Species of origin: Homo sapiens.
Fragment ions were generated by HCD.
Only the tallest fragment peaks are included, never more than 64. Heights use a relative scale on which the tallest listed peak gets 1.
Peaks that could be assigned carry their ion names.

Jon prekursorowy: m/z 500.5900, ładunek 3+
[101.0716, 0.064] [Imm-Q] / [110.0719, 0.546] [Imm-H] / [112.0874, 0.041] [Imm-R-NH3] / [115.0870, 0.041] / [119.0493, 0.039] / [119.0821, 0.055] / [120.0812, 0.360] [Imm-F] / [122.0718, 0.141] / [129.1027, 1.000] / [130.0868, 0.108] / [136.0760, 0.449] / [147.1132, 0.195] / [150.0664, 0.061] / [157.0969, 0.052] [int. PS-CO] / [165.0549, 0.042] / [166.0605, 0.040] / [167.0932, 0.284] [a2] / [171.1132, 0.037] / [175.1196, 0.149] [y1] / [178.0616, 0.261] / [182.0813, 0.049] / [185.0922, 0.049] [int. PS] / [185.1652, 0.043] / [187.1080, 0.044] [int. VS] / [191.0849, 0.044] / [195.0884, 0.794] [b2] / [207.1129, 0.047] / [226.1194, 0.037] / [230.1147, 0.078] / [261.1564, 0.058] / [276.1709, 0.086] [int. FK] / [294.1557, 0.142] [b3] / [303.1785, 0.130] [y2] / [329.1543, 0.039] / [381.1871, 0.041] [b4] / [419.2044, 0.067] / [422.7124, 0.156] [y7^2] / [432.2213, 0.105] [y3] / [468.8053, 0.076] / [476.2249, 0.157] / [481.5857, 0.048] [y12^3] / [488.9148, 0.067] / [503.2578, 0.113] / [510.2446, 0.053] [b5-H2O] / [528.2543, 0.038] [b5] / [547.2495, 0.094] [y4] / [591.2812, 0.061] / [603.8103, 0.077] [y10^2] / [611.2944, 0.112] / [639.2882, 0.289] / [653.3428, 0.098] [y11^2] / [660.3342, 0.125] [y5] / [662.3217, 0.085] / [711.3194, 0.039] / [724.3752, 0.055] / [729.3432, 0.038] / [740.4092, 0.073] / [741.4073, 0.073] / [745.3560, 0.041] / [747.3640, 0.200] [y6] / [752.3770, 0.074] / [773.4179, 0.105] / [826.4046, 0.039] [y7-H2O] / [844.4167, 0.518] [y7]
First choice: GHVSFKPSLDQ[+0.9840]QR, probability 95%; GHVSFKPSLDQQ[+0.9840]R, probability 5%
The site of the modification is ambiguous.
Formula: C65H102N20O21
Calculated monoisotopic mass: 1498.7528 Da
From protein: Inter-alpha-trypsin inhibitor heavy chain H3 (ITIH3, Q06033)
Protein positions: 222-234
Taxon: Homo sapiens